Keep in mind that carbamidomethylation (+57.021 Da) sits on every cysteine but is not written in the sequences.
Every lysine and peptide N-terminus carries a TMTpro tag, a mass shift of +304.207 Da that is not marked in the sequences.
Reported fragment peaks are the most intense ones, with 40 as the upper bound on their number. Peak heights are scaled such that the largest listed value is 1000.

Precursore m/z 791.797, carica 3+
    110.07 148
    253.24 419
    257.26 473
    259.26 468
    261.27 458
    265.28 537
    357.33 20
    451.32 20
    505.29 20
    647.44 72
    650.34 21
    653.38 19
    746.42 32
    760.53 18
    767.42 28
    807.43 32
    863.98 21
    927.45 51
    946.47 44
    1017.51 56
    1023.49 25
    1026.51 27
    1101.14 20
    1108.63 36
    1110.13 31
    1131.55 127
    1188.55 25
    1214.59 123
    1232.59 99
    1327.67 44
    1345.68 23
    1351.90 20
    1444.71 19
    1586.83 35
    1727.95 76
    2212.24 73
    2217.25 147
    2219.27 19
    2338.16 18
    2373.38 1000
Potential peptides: {"EASSTQDTGKLPVK": 0.90}
Modifications: only the fixed ones
Share of listed intensity explained: 24%
Cleavages seen: 5 of 13
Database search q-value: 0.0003
Peak labels: 451.32 -> y1; 505.29 -> b2; 647.44 -> y3; 760.53 -> y4; 807.43 -> b10++; 863.98 -> b11++; 1023.49 -> b7; 2373.38 -> prec

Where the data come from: Sample species: Cricetulus griseus. Sample details: run type: fraction series; strain: CHO-K1 GS; material: cells; extract: tryptic peptides, high pH reversed-phase fraction; fraction: fraction 3. Digestion protease: trypsin. The mass spectrometer was timsTOF Pro.